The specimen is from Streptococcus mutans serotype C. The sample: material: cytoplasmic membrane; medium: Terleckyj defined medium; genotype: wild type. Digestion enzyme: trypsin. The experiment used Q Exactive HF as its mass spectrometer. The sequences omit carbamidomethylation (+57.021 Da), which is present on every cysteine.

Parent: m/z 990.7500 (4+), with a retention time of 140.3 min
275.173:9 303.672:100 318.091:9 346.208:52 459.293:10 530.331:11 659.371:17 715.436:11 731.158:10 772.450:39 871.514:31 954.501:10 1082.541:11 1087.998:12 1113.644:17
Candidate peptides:
#1 NLKNHIEFFANTDEISDDAITLDTEELVLEAIAQK - 0.90
Theoretical neutral mass: 3958.9688 Da | Matched intensity: 59% | Backbone bonds with an ion: 9 of 34 | Protein match: Diacylglycerol kinase (IGS65_001005, A0AAX1K3L6) | Protein's organism: Streptococcus mutans | Precursor neutral mass: 3958.971 Da
Fragment annotation: y2 +QK at 275.173, y3 +A at 346.208, y4 +I at 459.293, y5 +A at 530.331, y6 +E at 659.371, y7 +L at 772.450, y8 +V at 871.514, y10 +EL at 1113.644, b19²⁺ at 1087.998, SDD internal at 318.091